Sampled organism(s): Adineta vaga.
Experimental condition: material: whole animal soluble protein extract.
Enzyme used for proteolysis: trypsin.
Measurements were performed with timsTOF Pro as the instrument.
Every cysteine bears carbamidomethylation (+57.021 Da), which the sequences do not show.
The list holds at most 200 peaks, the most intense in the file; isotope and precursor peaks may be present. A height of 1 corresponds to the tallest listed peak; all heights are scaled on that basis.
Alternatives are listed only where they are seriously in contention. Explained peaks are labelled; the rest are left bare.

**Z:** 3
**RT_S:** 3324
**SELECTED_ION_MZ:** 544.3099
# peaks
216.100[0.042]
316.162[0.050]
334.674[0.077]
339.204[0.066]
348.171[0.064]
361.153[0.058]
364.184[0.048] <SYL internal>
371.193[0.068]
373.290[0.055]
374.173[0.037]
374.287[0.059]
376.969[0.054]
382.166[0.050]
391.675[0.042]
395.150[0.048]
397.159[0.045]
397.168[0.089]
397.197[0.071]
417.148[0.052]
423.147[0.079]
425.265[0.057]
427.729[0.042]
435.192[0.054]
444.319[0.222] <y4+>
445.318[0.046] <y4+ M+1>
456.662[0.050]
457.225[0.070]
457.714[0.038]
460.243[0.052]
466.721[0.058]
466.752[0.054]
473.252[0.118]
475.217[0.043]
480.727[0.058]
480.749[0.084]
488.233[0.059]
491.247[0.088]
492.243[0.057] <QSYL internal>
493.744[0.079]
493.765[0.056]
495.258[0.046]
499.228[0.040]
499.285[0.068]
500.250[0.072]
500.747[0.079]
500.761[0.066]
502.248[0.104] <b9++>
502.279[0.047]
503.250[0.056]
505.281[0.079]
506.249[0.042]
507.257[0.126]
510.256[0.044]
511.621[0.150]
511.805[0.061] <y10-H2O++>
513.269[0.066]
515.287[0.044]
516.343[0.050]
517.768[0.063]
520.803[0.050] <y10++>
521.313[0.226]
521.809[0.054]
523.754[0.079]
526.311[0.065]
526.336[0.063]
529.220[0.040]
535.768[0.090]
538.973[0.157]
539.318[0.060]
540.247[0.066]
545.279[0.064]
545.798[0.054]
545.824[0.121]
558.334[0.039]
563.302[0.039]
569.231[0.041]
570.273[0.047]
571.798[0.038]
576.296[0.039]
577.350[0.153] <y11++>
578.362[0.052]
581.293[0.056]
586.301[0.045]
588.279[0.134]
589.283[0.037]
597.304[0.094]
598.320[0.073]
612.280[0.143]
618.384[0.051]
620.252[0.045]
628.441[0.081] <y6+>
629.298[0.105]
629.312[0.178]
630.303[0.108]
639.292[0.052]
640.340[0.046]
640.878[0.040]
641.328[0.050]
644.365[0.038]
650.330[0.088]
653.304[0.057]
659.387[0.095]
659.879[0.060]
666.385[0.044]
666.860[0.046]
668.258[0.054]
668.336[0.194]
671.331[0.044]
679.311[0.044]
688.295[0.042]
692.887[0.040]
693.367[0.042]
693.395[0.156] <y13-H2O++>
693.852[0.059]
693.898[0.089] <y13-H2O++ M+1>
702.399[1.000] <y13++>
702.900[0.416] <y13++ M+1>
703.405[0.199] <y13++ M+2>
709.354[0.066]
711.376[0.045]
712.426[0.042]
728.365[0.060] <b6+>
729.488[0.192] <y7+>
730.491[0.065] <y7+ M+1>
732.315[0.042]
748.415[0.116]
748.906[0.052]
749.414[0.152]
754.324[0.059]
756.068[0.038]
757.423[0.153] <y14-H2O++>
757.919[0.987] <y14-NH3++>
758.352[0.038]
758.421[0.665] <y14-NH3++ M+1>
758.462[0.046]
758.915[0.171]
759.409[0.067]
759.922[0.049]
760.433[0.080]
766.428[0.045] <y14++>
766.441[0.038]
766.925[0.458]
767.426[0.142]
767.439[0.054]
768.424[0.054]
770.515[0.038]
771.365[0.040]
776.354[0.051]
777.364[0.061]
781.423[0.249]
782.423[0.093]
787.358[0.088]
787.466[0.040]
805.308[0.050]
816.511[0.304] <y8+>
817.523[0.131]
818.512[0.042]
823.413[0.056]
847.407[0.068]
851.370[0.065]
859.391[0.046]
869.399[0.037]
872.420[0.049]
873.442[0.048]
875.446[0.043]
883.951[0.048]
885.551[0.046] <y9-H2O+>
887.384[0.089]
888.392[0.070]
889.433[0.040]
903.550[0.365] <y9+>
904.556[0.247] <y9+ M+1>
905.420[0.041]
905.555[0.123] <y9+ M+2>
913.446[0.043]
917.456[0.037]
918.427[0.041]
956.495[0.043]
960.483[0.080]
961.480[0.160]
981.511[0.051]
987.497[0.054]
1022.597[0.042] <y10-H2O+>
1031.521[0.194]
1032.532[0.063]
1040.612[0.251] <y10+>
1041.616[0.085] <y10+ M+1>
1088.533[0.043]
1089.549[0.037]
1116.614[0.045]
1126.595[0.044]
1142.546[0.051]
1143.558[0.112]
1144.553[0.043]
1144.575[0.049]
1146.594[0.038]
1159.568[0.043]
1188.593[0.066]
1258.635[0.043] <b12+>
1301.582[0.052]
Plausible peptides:
#1 VQSYLHSSTLAALIK [very high, 99%]
Modifications: none; Share of listed intensity explained: 35%; Order not shown by the fragments: S3-Y4, L10-A11, L13-K15